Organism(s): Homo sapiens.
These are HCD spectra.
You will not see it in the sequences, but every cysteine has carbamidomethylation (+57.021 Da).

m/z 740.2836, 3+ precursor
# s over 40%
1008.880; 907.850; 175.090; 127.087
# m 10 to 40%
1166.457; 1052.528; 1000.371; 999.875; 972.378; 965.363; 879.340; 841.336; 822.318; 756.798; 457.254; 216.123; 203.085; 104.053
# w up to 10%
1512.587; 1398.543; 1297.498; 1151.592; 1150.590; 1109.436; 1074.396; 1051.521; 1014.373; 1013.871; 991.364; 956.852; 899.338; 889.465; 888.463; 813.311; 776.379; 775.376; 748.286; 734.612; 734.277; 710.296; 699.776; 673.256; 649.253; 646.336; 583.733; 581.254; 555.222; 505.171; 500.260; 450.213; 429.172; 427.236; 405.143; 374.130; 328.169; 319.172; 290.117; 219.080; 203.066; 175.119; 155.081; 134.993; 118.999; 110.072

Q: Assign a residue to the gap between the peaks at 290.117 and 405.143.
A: Observed difference: 115.026. Matching residue: asparagine (N) with deamidation. Residue mass: 115.027.

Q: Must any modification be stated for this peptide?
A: Yes, the peptide bears deamidation on N4.

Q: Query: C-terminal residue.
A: R, that is, arginine.

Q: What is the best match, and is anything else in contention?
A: AMSN[+0.9840]GNMNTMGHMMEMMGSR - 99%

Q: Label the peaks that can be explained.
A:
- y1 +R, 175.119
- y3 +GS, 319.172
- y4 +M, 450.213
- y5 +M, 581.254
- y6 +E, 710.296
- y7 +M, 841.336
- y8 +M, 972.378
- y9 +H, 1109.436
- y9 2+, 555.222
- y10 +G, 1166.457
- y10 2+, 583.733
- y11 +M, 1297.498
- y11 2+, 649.253
- y12 +T, 1398.543
- y12 2+, 699.776
- y13 +N, 1512.587
- y13 2+, 756.798
- y14 2+ +M, 822.318
- y15 2+ +N, 879.340
- y16 2+ +G, 907.850
- y17 2+ +N[+0.9840], 965.363
- y18 2+ +S, 1008.880
- y19 2+ +M, 1074.396
- b2 +AM, 203.085
- b3 +S, 290.117
- b4 +N[+0.9840], 405.143
- y13-NH3 2+, 748.286
- y14-H2O 2+, 813.311
- y16-NH3 2+, 899.338
- y17-NH3 2+, 956.852
- y18-H2O 2+, 999.875
- y18-NH3 2+, 1000.371
- a2, 175.090
- prec-H2O 3+, 734.277
- prec-NH3 3+, 734.612
- SN[+0.9840] internal, 203.066
- MS internal, 219.080
- SN[+0.9840]GN internal, 374.130
- immonium M, 104.053
- immonium H, 110.072

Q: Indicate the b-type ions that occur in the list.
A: b2, b3 and b4.

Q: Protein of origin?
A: Cyclic AMP-responsive element-binding protein 5 (CREB5, Q02930), residues 246 to 265.

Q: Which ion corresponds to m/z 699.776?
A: m/z 699.776 is assigned as y12 2+, that is, the last 12 residues (TMGHMMEMMGSR), charge 2+.